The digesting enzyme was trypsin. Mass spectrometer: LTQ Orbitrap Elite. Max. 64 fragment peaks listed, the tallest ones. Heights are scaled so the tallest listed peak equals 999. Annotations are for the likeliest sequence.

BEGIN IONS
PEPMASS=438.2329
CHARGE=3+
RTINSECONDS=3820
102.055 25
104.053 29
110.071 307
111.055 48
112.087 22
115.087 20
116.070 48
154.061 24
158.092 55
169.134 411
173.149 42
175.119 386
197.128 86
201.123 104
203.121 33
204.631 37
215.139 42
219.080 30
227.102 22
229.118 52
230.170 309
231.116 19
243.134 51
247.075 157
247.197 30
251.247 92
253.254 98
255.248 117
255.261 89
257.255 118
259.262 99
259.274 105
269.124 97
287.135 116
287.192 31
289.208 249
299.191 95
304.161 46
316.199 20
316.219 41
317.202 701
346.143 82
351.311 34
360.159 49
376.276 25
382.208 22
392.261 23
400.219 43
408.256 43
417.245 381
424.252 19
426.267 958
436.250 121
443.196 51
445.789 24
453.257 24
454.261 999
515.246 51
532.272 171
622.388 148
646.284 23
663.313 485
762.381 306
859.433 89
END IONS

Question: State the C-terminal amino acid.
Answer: Arginine, R.

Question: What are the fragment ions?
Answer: y1+ +R 175.119 | y2+ +E 304.161 | y3+ +L 417.245 | y4+ +D 532.272 | y5+ +M 663.313 | y6+ +V 762.381 | y7+ +P 859.433 | b1+ +[TMT6plex]-S 317.202 | b2+ +H 454.261 | y1-NH3+ 158.092 | y2-NH3+ 287.135 | y3-NH3+ 400.219 | y4-NH3+ 515.246 | y5-NH3+ 646.284 | b2-H2O+ 436.250 | b5-H2O++ 382.208 | a1+ 289.208 | a2+ 426.267 | PV-CO internal 169.134 | PV internal 197.128 | DL-CO internal 201.123 | VM-CO internal 203.121 | LE-CO internal 215.139 | MD-CO internal 219.080 | DL internal 229.118 | VM internal 231.116 | LE internal 243.134 | MD internal 247.075 | VMD internal 346.143 | MDL internal 360.159 | PVMD internal 443.196 | E immonium 102.055 | M immonium 104.053 | H immonium 110.071 | R-NH3 immonium 112.087 | whole tag 230.170

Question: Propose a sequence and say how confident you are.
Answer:
1. [TMT6plex]-SHPVMDLER | very strong

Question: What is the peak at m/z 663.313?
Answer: The m/z 663.313 peak is y5+, meaning the last 5 residues (MDLER), charge 1+.